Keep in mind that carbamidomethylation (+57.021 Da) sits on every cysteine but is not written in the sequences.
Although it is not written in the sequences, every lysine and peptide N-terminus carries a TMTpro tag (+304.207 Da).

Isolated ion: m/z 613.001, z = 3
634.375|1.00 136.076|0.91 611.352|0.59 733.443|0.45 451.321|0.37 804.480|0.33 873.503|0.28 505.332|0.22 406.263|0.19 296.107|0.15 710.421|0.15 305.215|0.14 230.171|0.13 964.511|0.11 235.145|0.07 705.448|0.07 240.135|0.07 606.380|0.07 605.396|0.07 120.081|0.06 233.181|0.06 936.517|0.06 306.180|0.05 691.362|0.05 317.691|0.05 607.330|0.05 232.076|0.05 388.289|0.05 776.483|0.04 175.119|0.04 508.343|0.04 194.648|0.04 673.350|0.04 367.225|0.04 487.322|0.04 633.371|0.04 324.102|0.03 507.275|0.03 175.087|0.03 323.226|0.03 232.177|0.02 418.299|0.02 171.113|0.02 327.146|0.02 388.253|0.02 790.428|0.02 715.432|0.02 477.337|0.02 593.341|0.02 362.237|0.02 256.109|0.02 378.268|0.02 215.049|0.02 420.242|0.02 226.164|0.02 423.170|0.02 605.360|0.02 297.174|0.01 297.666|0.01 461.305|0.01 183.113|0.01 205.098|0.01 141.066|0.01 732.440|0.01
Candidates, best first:
1. TVEVACYVCK (99%)
Mods: only the fixed ones | Backbone bonds with an ion: 9 of 9 | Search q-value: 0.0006 | From protein: mitogen-activated protein kinase kinase (Map2k4, A0ABK0L269) | Measured neutral mass: 1835.981 Da | Residues whose order the peaks leave open: none
Fragment annotation: {"b3": 634.375, "Y immonium": 136.076, "y2": 611.352, "b4": 733.443, "y1": 451.321, "b5": 804.480, "b2": 505.332, "b1": 406.263, "int CY-CO": 296.107, "y3": 710.421, "cleaved tag": 305.215, "b6": 964.511, "a4": 705.448, "a3": 606.380, "a6": 936.517, "y2^2+": 306.180, "p-NH3^3+": 607.330, "int AC": 232.076, "a5": 776.483, "b2-H2O": 487.322, "int CY": 324.102, "int VA": 171.113, "b4-H2O": 715.432, "a2": 477.337, "y2-H2O": 593.341, "a1": 378.268, "y1^2+": 226.164, "int CYV": 423.170, "y2-NH3^2+": 297.666}

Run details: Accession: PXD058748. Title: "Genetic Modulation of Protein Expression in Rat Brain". The analysed material came from Rattus norvegicus. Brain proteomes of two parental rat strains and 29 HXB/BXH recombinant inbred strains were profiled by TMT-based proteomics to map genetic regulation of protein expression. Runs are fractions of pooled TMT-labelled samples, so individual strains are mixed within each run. Peptides were generated by digestion with trypsin. Which instrument and fragmentation? Orbitrap Fusion and HCD.